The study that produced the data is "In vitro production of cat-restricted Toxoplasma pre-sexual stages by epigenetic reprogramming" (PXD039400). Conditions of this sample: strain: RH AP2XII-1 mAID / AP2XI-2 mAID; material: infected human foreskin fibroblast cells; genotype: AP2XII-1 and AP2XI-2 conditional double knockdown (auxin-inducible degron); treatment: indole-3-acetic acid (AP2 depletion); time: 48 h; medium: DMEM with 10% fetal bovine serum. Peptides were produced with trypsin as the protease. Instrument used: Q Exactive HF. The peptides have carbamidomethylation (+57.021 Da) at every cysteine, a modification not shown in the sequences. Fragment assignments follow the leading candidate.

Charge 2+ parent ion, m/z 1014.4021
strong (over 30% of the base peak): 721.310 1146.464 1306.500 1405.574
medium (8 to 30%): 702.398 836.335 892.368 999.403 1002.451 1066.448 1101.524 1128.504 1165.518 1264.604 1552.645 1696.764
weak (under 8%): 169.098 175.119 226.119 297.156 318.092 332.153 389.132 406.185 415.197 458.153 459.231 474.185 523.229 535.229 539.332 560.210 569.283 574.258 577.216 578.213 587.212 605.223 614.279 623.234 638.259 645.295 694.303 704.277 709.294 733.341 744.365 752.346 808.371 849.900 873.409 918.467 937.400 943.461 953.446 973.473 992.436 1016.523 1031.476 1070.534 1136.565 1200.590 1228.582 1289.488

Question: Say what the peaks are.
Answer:
y1: 175.119
int SDD: 318.092
b4: 389.132
y3: 406.185
b5-H2O: 458.153
y4: 535.229
b6-H2O: 605.223
b6: 623.234
b7-H2O: 704.277
y5: 721.310
y6: 836.335
y7: 999.403
y8: 1146.464
b11-H2O: 1289.488
y9: 1306.500
y10: 1405.574
y11: 1552.645

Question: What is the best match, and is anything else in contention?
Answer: ASDDSFVCFYDWEACR
Confidence: almost certain, 99%
Probably co-isolated: GDTEAQSGTGDDSDFPQAVVEEVADM[Oxidation]SGGR (3+, m/z 1015.10): b5 474.185, y5 523.229, y6 638.259, y7 709.294, y9 937.400, y10 1066.448, y11 1165.518